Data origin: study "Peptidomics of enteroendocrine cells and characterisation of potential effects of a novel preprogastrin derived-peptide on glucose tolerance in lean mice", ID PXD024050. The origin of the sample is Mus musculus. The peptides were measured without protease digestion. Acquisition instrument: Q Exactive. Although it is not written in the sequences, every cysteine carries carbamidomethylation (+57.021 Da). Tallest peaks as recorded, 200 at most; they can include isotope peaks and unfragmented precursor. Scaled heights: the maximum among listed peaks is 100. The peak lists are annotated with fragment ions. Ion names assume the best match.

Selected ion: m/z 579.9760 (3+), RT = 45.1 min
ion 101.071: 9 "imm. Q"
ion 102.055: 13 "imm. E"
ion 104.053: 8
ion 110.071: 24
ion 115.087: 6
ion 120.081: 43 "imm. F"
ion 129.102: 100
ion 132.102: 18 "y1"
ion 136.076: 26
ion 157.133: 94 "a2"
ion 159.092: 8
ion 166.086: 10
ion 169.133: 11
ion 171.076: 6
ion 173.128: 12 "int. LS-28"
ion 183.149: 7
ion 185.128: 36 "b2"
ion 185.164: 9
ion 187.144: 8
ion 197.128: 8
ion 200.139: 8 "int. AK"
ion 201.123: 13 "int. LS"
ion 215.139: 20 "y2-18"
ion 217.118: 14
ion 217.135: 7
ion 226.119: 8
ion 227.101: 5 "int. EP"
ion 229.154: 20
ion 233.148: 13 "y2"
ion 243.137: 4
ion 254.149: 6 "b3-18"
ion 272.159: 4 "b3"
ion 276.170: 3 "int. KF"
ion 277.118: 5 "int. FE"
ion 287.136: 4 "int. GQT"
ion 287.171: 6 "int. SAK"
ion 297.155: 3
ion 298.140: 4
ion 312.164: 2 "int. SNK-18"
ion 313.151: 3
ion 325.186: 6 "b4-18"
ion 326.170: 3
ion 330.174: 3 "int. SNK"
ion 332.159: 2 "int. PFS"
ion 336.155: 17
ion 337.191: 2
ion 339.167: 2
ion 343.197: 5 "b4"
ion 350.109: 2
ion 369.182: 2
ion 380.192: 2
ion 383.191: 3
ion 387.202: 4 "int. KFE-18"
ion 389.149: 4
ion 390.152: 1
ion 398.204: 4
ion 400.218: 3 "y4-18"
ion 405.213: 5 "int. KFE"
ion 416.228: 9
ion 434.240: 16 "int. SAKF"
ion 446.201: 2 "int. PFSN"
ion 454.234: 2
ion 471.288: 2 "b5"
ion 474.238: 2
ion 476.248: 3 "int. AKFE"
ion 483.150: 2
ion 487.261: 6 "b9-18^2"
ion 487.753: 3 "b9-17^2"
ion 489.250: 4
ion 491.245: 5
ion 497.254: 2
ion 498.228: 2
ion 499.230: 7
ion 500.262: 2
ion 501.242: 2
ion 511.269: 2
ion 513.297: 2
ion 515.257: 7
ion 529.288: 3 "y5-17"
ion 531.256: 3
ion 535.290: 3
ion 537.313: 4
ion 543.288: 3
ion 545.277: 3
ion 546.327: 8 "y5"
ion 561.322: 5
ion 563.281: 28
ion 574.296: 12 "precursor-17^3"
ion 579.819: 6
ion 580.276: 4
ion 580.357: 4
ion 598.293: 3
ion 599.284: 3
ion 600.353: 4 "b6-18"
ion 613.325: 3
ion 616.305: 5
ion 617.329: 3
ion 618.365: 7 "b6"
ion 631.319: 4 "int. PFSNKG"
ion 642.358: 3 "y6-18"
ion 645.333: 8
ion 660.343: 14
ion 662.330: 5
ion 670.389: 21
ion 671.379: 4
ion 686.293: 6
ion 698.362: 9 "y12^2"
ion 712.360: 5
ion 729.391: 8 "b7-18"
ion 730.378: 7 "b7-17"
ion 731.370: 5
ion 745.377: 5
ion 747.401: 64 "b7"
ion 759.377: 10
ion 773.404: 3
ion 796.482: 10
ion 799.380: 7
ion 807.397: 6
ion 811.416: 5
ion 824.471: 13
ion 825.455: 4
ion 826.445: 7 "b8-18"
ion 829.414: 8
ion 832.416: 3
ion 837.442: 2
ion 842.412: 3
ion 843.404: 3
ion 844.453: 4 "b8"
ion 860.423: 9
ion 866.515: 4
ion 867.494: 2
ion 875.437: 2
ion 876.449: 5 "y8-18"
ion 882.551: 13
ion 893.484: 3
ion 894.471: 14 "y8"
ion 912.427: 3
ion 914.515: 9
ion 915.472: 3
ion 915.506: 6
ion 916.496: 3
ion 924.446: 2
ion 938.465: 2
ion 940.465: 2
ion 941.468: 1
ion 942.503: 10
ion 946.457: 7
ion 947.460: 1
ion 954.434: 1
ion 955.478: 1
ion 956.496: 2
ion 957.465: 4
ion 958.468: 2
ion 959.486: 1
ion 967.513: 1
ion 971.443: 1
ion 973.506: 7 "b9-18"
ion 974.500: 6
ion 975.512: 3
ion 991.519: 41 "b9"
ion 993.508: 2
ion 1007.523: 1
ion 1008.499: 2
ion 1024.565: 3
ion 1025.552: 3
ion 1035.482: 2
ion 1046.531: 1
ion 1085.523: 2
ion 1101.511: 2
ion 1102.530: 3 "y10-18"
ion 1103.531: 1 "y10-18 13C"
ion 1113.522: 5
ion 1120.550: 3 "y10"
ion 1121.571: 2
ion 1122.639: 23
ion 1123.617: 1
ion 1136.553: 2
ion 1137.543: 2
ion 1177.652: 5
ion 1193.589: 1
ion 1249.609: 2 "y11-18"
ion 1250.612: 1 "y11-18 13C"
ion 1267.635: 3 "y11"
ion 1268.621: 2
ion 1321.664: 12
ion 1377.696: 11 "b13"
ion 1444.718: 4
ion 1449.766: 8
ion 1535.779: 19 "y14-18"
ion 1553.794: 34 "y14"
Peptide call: ALSAKFEPFSNKGQTL
Probability correct: 99%
PTMs: none
Formula: C79H124N20O24
Calculated monoisotopic mass: 1736.9097 Da
Mass error: -2.0 ppm
Intensity explained: 45%
Backbone bonds with an ion: 12 of 15
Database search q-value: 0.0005
Organism: Mus musculus
Measured neutral mass: 1736.906 Da
Order not shown by the fragments: A1-L2, S10-N11, K12-G13